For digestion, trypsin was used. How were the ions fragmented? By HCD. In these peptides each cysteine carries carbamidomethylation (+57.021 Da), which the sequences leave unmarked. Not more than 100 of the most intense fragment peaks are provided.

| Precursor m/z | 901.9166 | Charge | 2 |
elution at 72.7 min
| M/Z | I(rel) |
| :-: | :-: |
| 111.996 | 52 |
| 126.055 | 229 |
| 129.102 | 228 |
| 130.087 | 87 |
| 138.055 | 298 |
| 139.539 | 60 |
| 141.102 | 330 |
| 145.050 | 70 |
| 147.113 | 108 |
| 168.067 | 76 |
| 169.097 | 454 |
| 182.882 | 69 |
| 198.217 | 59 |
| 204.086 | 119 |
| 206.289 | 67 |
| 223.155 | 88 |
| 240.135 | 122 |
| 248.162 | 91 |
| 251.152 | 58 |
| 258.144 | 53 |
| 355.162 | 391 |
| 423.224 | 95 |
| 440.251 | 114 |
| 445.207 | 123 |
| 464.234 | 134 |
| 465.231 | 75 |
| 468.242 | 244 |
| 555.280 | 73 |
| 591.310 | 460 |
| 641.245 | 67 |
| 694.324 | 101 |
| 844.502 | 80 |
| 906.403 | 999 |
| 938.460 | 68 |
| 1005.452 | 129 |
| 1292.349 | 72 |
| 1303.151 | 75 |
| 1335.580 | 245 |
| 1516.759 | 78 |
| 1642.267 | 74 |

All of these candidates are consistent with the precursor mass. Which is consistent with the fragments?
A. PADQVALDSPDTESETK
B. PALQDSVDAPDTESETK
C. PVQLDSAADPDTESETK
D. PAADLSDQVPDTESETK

Option D. Totals of matched b and y ions: 6 for A, 6 for B, 5 for C and 11 for D.

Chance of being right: 99%
Labelled peaks: 147.11 (y1), 248.16 (y2), 464.23 (y4), 694.32 (y6), 906.40 (y8), 1335.58 (y12), 169.10 (b2), 240.14 (b3), 355.16 (b4), 468.24 (b5), 555.28 (b6), 129.10 (y1-H2O), 130.09 (y1-NH3), 141.10 (a2), 440.25 (a5)